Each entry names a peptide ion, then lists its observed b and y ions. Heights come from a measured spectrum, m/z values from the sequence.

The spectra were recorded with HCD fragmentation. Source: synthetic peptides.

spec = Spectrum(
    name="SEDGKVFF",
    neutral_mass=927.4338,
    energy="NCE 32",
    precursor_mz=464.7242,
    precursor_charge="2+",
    peakList=[(166.09, 85, "y1"), (217.08, 100, "b2"), (313.15, 28, "y2"), (332.11, 11, "b3"), (389.13, 5, "b4"), (517.23, 13, "b5"), (540.32, 5, "y4"), (597.34, 25, "y5"), (616.29, 30, "b6"), (712.37, 61, "y6"), (763.36, 17, "b7"), (841.41, 4, "y7")]
)

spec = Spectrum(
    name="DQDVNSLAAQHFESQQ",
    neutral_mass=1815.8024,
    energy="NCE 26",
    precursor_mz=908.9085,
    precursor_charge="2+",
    peakList=[(147.08, 31, "y1"), (244.09, 37, "b2"), (275.14, 8, "y2"), (359.12, 100, "b3"), (362.17, 19, "y3"), (458.19, 27, "b4"), (491.21, 2, "y4"), (572.23, 8, "b5"), (638.28, 5, "y5"), (659.26, 11, "b6"), (728.33, 2, "b13 2+"), (771.84, 2, "b14 2+"), (772.35, 9, "b7"), (775.34, 24, "y6"), (835.87, 3, "b15 2+"), (843.38, 7, "b8"), (903.40, 10, "y7"), (914.42, 3, "b9"), (974.43, 36, "y8"), (1042.48, 1, "b10"), (1045.47, 47, "y9"), (1158.55, 14, "y10"), (1179.54, 3, "b11"), (1245.59, 16, "y11"), (1326.61, 3, "b12"), (1359.63, 23, "y12"), (1455.65, 8, "b13"), (1458.70, 2, "y13"), (1542.68, 2, "b14"), (1573.72, 1, "y14")]
)

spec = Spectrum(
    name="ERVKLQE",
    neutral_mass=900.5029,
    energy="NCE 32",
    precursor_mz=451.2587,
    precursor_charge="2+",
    peakList=[(148.06, 34, "y1"), (276.12, 24, "y2"), (286.15, 34, "b2"), (313.70, 29, "b5 2+"), (377.73, 24, "b6 2+"), (385.22, 49, "b3"), (386.74, 100, "y6 2+"), (389.20, 6, "y3"), (513.31, 90, "b4"), (517.30, 5, "y4"), (616.37, 6, "y5"), (626.40, 71, "b5"), (754.46, 20, "b6"), (772.47, 7, "y6")]
)

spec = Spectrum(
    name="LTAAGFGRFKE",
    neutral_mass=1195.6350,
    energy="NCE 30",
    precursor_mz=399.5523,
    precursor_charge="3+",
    peakList=[(148.06, 28, "y1"), (215.14, 23, "b2"), (276.16, 8, "y2"), (286.18, 7, "b3"), (392.21, 19, "y6 2+"), (420.72, 48, "y7 2+"), (423.22, 5, "y3"), (456.24, 65, "y8 2+"), (491.76, 38, "y9 2+"), (542.28, 15, "y10 2+"), (636.35, 64, "y5"), (783.41, 24, "y6"), (840.44, 100, "y7"), (911.47, 69, "y8"), (982.51, 3, "y9")]
)

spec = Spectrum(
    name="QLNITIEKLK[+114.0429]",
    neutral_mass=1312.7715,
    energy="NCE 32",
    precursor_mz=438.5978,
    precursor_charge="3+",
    peakList=[(242.15, 52, "b2"), (261.16, 36, "y1"), (356.19, 37, "b3"), (372.73, 5, "y5 2+"), (374.24, 31, "y2"), (469.28, 29, "b4"), (502.33, 35, "y3"), (527.32, 4, "b9 2+"), (570.32, 11, "b5"), (631.38, 100, "y4"), (744.46, 38, "y5"), (845.51, 59, "y6"), (958.59, 12, "y7"), (1053.63, 4, "b9")]
)

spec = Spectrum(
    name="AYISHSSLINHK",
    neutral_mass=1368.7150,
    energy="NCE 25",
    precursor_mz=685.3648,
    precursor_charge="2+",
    peakList=[(235.11, 75, "b2"), (398.21, 50, "y3"), (468.26, 25, "y8 2+"), (511.77, 100, "y9 2+"), (568.31, 100, "y10 2+"), (612.31, 25, "b11 2+"), (798.45, 75, "y7"), (935.51, 50, "y8"), (1022.54, 75, "y9"), (1086.56, 25, "b10")]
)

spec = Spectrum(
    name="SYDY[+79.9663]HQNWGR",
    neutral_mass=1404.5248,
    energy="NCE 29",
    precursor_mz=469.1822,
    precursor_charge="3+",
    peakList=[(175.12, 10, "y1"), (232.14, 13, "y2"), (251.10, 8, "b2"), (366.13, 1, "b3"), (399.19, 35, "y6 2+"), (418.22, 12, "y3"), (520.71, 28, "y7 2+"), (532.26, 22, "y4"), (578.22, 100, "y8 2+"), (659.75, 20, "y9 2+"), (797.38, 6, "y6")]
)

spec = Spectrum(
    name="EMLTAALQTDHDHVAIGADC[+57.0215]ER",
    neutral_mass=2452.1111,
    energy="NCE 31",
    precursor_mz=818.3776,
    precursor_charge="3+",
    peakList=[(175.12, 30, "y1"), (261.09, 87, "b2"), (304.16, 4, "y2"), (374.17, 14, "b3"), (464.19, 42, "y3"), (475.22, 7, "b4"), (546.26, 7, "b5"), (564.27, 6, "y10 2+"), (579.22, 12, "y4"), (617.30, 9, "b6"), (621.78, 5, "y11 2+"), (650.26, 7, "y5"), (690.31, 28, "y12 2+"), (707.28, 79, "y6"), (732.33, 7, "b13 2+"), (747.82, 9, "y13 2+"), (798.35, 40, "y14 2+"), (820.36, 48, "y7"), (862.38, 35, "y15 2+"), (891.40, 97, "y8"), (918.92, 61, "y16 2+"), (954.44, 94, "y17 2+"), (989.96, 80, "y18 2+"), (990.47, 97, "y9"), (1040.48, 100, "y19 2+"), (1097.02, 34, "y20 2+"), (1127.53, 36, "y10"), (1162.54, 5, "y21 2+"), (1242.55, 18, "y11"), (1379.61, 14, "y12"), (1494.64, 4, "y13"), (1595.69, 5, "y14")]
)

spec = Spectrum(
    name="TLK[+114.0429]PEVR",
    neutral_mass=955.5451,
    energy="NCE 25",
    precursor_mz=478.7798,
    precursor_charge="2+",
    peakList=[(175.12, 4, "y1"), (215.14, 16, "b2"), (274.19, 11, "y2"), (371.71, 46, "y5 2+"), (428.26, 7, "y6 2+"), (457.28, 53, "b3"), (500.28, 100, "y4"), (683.37, 3, "b5"), (742.42, 59, "y5"), (855.50, 1, "y6")]
)

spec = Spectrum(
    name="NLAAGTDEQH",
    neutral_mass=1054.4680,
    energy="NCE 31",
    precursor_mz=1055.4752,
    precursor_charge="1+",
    peakList=[(156.08, 90, "y1"), (228.13, 78, "b2"), (284.14, 30, "y2"), (299.17, 71, "b3"), (370.21, 21, "b4"), (413.18, 38, "y3"), (528.20, 49, "y4"), (629.25, 42, "y5"), (686.27, 100, "y6"), (757.31, 85, "y7"), (828.35, 57, "y8")]
)

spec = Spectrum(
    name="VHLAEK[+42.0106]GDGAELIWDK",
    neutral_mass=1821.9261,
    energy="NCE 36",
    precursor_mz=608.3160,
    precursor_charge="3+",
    peakList=[(147.11, 24, "y1"), (237.13, 63, "b2"), (262.14, 51, "y2"), (281.16, 1, "y4 2+"), (337.70, 2, "y5 2+"), (350.22, 55, "b3"), (360.71, 9, "b6 2+"), (421.26, 25, "b4"), (446.73, 2, "b8 2+"), (448.22, 100, "y3"), (475.24, 3, "b9 2+"), (510.76, 1, "b10 2+"), (550.30, 36, "b5"), (561.30, 38, "y4"), (674.39, 31, "y5"), (720.40, 21, "b6"), (777.43, 8, "b7"), (803.43, 33, "y6"), (874.47, 9, "y7"), (892.45, 6, "b8"), (931.49, 18, "y8"), (949.47, 17, "b9"), (1020.51, 10, "b10"), (1046.52, 5, "y9"), (1103.54, 11, "y10"), (1149.55, 16, "b11"), (1262.64, 2, "b12")]
)